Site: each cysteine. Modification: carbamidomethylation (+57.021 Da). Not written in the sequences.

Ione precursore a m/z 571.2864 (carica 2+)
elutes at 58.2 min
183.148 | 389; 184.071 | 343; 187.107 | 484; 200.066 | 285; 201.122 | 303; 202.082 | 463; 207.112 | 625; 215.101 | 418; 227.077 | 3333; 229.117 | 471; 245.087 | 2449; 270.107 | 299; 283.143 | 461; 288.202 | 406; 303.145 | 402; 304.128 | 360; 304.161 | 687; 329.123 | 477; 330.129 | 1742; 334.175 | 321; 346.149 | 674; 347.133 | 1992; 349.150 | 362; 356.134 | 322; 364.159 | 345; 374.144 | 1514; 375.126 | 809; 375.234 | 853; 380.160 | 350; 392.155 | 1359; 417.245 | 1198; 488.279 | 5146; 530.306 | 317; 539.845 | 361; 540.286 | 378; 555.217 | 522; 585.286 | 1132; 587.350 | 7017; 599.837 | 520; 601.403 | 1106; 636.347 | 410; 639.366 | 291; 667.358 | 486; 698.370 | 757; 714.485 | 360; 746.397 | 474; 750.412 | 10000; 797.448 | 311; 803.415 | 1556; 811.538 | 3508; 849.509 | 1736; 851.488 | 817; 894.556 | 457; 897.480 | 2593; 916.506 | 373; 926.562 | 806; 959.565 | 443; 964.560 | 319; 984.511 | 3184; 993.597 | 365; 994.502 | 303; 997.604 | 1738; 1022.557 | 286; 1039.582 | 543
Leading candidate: [Carbamyl]-NSFYVALER
Estimated confidence: 99%
Lower-ranked matches: none in contention
Calculated monoisotopic mass: 1140.5564 Da
Error: +1.6 ppm
Organism: Homo sapiens
Measured neutral mass: 1140.558 Da
Order taken from the database: E8-R9
What each peak is: y6 at 750.412; y5 at 587.350; y4 at 488.279; b2-18 at 227.077; y8 at 984.511; y7 at 897.480; b2 at 245.087; b3-18 at 374.144; b3 at 392.155; y3 at 417.245; b3-17 at 375.126; y2 at 304.161; b4 at 555.217; a3 at 364.159; int(YVA) at 334.175

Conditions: The sample is from Homo sapiens. BT-474 cell lysates digested; full proteome fractionated by hydrophilic strong anion exchange (24 fractions) and phosphopeptides enriched and fractionated (4 fractions); LC-MS/MS on a Q Exactive. Experimental condition: strain: BT-474; material: cultured breast cancer cells; extract: full proteome, hydrophilic strong anion exchange fractionation; fraction: 9. The digest was prepared with trypsin. Fragmentation by HCD.